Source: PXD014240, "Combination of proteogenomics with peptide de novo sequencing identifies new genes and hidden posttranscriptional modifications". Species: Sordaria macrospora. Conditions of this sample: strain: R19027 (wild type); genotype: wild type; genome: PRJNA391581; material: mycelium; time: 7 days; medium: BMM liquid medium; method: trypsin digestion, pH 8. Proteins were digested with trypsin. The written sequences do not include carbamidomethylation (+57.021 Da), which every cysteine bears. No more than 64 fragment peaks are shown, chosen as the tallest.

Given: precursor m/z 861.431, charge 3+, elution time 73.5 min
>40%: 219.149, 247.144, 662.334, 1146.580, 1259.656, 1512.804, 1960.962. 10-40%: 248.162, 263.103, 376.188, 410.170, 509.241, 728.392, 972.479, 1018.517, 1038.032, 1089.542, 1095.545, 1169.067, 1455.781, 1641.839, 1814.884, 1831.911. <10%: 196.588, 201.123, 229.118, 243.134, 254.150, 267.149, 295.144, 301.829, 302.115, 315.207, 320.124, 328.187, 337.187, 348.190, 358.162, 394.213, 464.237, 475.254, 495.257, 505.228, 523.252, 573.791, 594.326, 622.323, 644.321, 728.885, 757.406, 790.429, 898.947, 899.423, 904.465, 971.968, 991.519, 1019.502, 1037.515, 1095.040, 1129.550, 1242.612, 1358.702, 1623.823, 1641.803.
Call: VFFDIEW(kyn)EGPVLGANNKPTSETK
Assignment confidence: highly likely
Chemical formula: C117H176N28O38
Calculated monoisotopic mass: 2581.2700 Da
Intensity explained: 87%
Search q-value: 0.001
From protein: Peptidyl-prolyl cis-trans isomerase (SMACR_01404, A0A8S8ZUD7)
Protein positions: 47-69
Species: Sordaria macrospora
Explained peaks: {"201.12": "int(DI-CO)", "219.15": "a2", "229.12": "int(DI)", "243.13": "int(IE)", "247.14": "b2", "248.16": "y2", "254.15": "int(GPV)", "263.10": "int(FD)", "267.15": "int(FF-CO)", "295.14": "int(FF)", "302.12": "int(EW(kyn)-H2O)", "320.12": "int(EW(kyn))", "358.16": "int(DIE)", "376.19": "int(FDI)", "394.21": "b3", "410.17": "int(FFD)", "464.24": "y4", "505.23": "int(FDIE)", "509.24": "b4", "523.25": "int(FFDI)", "573.79": "y11²⁺", "594.33": "a5", "622.32": "b5", "644.32": "y6-H2O", "662.33": "y6", "728.39": "y14²⁺", "790.43": "y7", "904.47": "y8", "971.97": "y18-H2O²⁺", "972.48": "y18-NH3²⁺", "1018.52": "y9", "1037.52": "y19²⁺", "1089.54": "y10", "1095.04": "y20²⁺", "1129.55": "y11-NH3", "1146.58": "y11", "1259.66": "y12", "1455.78": "y14", "1512.80": "y15", "1623.82": "y16-H2O", "1641.84": "y16", "1814.88": "y17-NH3", "1831.91": "y17", "1960.96": "y18"}